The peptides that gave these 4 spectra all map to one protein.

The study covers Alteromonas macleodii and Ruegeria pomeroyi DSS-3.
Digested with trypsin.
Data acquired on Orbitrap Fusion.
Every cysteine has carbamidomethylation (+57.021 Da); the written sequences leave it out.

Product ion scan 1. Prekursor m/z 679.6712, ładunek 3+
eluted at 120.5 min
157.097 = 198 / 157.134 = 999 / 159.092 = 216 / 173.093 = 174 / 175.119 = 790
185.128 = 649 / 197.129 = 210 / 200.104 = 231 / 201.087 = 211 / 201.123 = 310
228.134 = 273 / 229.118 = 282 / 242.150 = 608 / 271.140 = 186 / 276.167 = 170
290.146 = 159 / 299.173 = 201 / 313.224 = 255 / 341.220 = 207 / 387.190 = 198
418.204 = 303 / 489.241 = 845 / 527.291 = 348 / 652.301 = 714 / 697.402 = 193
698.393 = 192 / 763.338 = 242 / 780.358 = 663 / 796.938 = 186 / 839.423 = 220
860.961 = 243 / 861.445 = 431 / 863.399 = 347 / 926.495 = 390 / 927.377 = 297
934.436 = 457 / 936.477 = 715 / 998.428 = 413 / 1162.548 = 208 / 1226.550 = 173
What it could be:
* AIGVAQSALDIAM[+15.9949]QYAQDR: 99%
Peak identities: 157.10 int. GV; 157.13 a2; 175.12 y1; 185.13 b2; 200.10 int. AQ; 201.12 int. LD-CO; 228.13 int. GVA; 229.12 int. LD; 242.15 b3; 290.15 y2; 299.17 int. VAQ; 313.22 a4; 341.22 b4; 387.19 int. SALD; 418.20 y3; 489.24 y4; 652.30 y5; 763.34 y6-NH3; 780.36 y6; 863.40 y7-CH4SO; 926.50 b10; 934.44 y8-CH4SO; 998.43 y8; 1162.55 y10-CH4SO; 1226.55 y10

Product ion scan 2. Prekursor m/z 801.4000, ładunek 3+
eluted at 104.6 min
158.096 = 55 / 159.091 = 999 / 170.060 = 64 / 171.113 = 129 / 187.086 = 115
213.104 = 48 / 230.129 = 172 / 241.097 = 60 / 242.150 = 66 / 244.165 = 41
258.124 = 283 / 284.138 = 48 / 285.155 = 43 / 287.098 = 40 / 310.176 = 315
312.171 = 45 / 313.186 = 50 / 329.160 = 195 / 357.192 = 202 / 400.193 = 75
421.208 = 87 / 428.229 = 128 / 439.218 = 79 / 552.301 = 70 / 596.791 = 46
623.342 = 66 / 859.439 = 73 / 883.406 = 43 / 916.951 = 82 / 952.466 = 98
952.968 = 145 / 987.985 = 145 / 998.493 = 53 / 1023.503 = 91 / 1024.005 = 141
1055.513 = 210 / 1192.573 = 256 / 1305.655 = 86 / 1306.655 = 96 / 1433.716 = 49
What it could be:
* VAWAAADNGLQIHGGNGFALEYK: 99%
Peak identities: 159.09 immonium W; 171.11 b2; 230.13 int. AW-CO; 242.15 int. LQ; 258.12 int. AW; 285.16 int. NGL; 287.10 int. DNG; 310.18 y2; 312.17 y5 2+; 329.16 int. AWA; 357.19 b3; 421.21 y3-H2O; 428.23 b4; 439.22 y3; 552.30 y4; 596.79 y11 2+; 623.34 y5; 859.44 y16 2+; 916.95 y17 2+; 952.47 y18 2+; 952.97 y18 2+ M+1; 987.99 y19 2+; 998.49 y9; 1023.50 y20 2+; 1024.01 y20 2+ M+1; 1055.51 y10; 1192.57 y11; 1305.66 y12; 1306.66 y12 M+1; 1433.72 y13

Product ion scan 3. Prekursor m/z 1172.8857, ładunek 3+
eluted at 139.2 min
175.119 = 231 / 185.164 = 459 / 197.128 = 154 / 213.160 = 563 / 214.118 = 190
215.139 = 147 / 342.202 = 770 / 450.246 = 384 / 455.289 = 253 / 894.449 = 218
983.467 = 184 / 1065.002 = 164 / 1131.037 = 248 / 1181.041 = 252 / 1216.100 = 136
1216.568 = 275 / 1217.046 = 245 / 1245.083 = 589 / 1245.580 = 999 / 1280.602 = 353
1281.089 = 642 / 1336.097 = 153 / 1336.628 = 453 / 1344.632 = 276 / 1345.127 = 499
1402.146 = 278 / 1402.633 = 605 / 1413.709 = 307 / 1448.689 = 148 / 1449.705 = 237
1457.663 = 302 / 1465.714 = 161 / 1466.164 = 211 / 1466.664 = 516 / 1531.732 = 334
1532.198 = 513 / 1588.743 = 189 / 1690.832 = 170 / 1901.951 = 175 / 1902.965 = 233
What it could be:
* LVELMQDQAGATMYGASGLDEELEMIRDQFR: 99%
Peak identities: 175.12 y1; 185.16 a2; 213.16 b2; 342.20 b3; 450.25 y3; 455.29 b4; 983.47 y17 2+; 1065.00 y18 2+; 1181.04 y20 2+; 1216.57 y21 2+; 1245.08 y22 2+; 1245.58 y22 2+ M+1; 1280.60 y23 2+; 1336.10 y24-NH3 2+; 1344.63 y24 2+; 1345.13 y24 2+ M+1; 1402.15 y25 2+; 1448.69 y11-NH3; 1457.66 y26-NH3 2+; 1465.71 y11; 1466.16 y26 2+; 1466.66 y26 2+ M+1

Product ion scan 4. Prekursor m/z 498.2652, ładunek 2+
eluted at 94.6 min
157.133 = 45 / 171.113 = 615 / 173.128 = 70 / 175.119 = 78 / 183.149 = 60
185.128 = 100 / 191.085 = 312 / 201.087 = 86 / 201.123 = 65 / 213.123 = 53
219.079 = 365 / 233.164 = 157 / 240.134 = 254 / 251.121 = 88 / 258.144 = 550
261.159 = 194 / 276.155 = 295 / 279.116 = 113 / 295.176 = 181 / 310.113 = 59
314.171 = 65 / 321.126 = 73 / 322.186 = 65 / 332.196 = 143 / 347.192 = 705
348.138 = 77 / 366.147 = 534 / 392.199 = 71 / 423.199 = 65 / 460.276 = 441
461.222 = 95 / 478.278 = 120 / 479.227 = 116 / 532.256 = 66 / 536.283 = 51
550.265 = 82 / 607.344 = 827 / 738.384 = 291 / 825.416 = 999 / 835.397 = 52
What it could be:
* GLSMFLAEK: 99%
Peak identities: 157.13 int. LA-CO; 171.11 b2; 173.13 int. LS-CO; 185.13 int. LA; 191.09 int. SM-CO; 201.09 int. AE; 201.12 int. LS; 219.08 int. SM; 233.16 int. FL-CO; 240.13 b3-H2O; 251.12 int. MF-CO; 258.14 b3; 261.16 int. FL; 276.16 y2; 279.12 int. MF; 314.17 int. LAE; 332.20 int. FLA; 347.19 y3; 348.14 int. SMF-H2O; 366.15 int. SMF; 392.20 int. MFL; 460.28 y4; 607.34 y5; 738.38 y6; 825.42 y7
Probable co-eluting peptide: HGDIILKPLYGNGGAGVFR (4+), giving 175.12 y1; 310.11 b3; 322.19 y2; 423.20 b4; 478.28 y4; 536.28 b5

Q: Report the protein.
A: Isobutyryl-CoA dehydrogenase (SPO0693, Q5LVK7, Ruegeria pomeroyi).

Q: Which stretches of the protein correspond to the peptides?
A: LVELMQDQAGATMYGASGLDEELEMIRDQFR (161-191), GLSMFLAEK (356-364), AIGVAQSALDIAMQYAQDR (435-453), VAWAAADNGLQIHGGNGFALEYK (511-533).

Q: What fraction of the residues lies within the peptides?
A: Sequence coverage is 15% (82 of 564 residues).